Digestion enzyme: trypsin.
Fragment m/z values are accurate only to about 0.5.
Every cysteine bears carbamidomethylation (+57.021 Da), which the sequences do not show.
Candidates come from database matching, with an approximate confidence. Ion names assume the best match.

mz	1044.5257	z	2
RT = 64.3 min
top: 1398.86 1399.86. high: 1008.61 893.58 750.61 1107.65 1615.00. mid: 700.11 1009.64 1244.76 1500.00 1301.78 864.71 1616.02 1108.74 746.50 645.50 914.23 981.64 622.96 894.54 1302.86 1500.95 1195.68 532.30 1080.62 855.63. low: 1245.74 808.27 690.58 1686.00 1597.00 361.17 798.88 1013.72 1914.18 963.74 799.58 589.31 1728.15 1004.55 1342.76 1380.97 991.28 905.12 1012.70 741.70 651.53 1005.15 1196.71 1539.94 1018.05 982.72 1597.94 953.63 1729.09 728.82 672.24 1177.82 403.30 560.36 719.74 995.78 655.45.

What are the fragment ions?
- y3, 403.30
- y4, 532.30
- y5, 645.50
- y6, 746.50
- y7, 893.58
- y8, 1008.61
- y9, 1107.65
- y10, 1244.76
- y10++, 622.96
- y11, 1301.78
- y11++, 651.53
- y12, 1398.86
- y12++, 700.11
- y13, 1500.00
- y13++, 750.61
- y14, 1615.00
- y15++, 864.71
- y16++, 914.23
- b3, 361.17
- b6, 690.58
- b9, 981.64
- b10, 1080.62
- b11, 1195.68
- b12, 1342.76
- b15, 1686.00
- b17, 1914.18
- y14-H2O, 1597.00
- y16-H2O++, 905.12
- b11-H2O, 1177.82
- b14-NH3, 1539.94
- a9, 953.63
- y7 isotope, 894.54
- b9 isotope, 982.72
- y8 isotope, 1009.64
- y9 isotope, 1108.74
- b11 isotope, 1196.71
- y10 isotope, 1245.74
- y11 isotope, 1302.86
- y12 isotope, 1399.86
- y13 isotope, 1500.95
- y14 isotope, 1616.02

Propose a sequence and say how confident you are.
FNVIDTPGHVDFTIEVER
Match probability: 0.99